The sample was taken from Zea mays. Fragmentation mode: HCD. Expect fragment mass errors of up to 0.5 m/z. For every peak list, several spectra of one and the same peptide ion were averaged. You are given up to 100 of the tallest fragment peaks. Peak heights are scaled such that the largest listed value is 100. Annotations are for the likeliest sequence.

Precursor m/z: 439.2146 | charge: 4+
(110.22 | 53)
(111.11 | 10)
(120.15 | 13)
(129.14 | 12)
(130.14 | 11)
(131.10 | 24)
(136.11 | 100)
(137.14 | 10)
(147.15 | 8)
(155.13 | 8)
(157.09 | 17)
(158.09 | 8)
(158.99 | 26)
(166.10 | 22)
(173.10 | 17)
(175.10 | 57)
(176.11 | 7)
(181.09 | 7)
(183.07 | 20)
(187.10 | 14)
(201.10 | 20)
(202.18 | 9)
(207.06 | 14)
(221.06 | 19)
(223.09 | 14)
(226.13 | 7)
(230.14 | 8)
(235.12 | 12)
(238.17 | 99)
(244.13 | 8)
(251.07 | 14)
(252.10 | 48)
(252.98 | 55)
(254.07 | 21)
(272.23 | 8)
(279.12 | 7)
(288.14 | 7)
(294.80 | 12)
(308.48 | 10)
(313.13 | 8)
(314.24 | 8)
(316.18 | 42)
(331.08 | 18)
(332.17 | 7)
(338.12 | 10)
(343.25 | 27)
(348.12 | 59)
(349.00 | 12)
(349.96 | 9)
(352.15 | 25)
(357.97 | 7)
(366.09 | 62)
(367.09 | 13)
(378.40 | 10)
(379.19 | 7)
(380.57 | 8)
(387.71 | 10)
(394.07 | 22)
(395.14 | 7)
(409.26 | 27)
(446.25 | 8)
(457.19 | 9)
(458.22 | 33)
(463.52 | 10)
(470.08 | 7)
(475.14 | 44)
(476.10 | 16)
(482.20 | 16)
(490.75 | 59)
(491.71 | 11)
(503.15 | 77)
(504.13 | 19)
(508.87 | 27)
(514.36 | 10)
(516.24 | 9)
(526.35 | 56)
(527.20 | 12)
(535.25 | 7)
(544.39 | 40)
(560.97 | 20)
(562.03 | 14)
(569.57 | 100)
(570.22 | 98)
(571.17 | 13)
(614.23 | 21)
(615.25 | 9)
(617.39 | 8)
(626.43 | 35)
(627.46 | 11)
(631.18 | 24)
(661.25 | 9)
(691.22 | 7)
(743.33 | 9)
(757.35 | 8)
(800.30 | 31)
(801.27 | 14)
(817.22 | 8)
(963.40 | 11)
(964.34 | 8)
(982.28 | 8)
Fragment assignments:
imm(H)	110.22
imm(Y)	136.11
y(1)	175.10
b(4)^2+	252.10
b(2)	252.98
y(2)-H2O or b(8)^3+	313.13
y(5)^2+	316.18
y(2)	331.08
a(3)	338.12
b(3)-H2O	348.12
b(6)^2+	352.15
b(3)	366.09
b(3) isotope	367.09
b(7)^2+	387.71
y(7)^2+	409.26
b(13)^3+ or a(4)	475.14
y(8)^2+	490.75
b(4)	503.15
b(4) isotope	504.13
y(9)^2+	526.35
y(10)^2+	569.57
y(5)-NH3	614.23
y(5)-NH3 isotope	615.25
y(11)^2+	626.43
y(5)	631.18
y(7)	817.22
Assignment: HDLHISAYGEGNERR
ID confidence: firm
Molecular formula: C73H112N26O25; Monoisotopic mass: 1752.8292 Da; Share of listed intensity explained: 48%; Backbone bonds with an ion: 10 of 14; Protein match: Glutamine synthetase, chloroplastic (GLN2, P25462); Residues whose order the peaks leave open: H1-D2, G9-E10, G11-E13